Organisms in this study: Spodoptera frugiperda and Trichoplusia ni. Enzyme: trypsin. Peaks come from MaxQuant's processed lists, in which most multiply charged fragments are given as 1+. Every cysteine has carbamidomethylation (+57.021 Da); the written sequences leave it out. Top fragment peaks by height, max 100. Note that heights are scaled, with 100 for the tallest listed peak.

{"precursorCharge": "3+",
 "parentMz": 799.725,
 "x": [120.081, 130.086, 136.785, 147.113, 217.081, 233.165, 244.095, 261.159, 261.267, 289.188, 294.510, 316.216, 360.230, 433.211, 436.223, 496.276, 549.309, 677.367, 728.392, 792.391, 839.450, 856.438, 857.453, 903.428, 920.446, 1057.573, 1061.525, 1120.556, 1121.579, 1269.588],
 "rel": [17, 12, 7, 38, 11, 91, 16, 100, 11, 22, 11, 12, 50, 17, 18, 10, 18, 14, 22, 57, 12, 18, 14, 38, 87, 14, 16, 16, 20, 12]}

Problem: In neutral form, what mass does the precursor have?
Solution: 2396.153 Da, which is the difference m/z − 1.00728 multiplied by 3.

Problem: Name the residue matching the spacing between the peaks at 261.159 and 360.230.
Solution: That is a gap of 99.071, so it matches valine (V) (residue mass 99.068).

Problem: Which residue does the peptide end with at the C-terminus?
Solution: Lysine [K].

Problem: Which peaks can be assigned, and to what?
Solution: 261.16 -> b2, 233.17 -> a2, 920.45 -> y8, 792.39 -> y7, 360.23 -> b3, 147.11 -> y1, 903.43 -> y8-NH3, 728.39 -> y7-CH4SO, 289.19 -> y3, 436.22 -> y4, 549.31 -> y5, 120.08 -> immonium F, 244.10 -> internal-QD, 1061.53 -> b11, 1120.56 -> y10, 677.37 -> y6, 130.09 -> y1-NH3, 217.08 -> internal-SE

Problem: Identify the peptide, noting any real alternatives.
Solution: FLVASTGQEGASESLQDQLM(ox)AAK (0.99)

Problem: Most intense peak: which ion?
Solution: m/z 261.159 is due to b2, that is, the first 2 residues (FL), charge 1+.

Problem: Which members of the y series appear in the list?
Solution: y1, y3, y4, y5, y6, y7, y8 and y10.

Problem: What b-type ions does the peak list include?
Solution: b2, b3 and b11.

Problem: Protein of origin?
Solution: Structural maintenance of chromosomes protein (LOC113492451, A0A7E5VBM4, Trichoplusia ni), residues 380 to 402.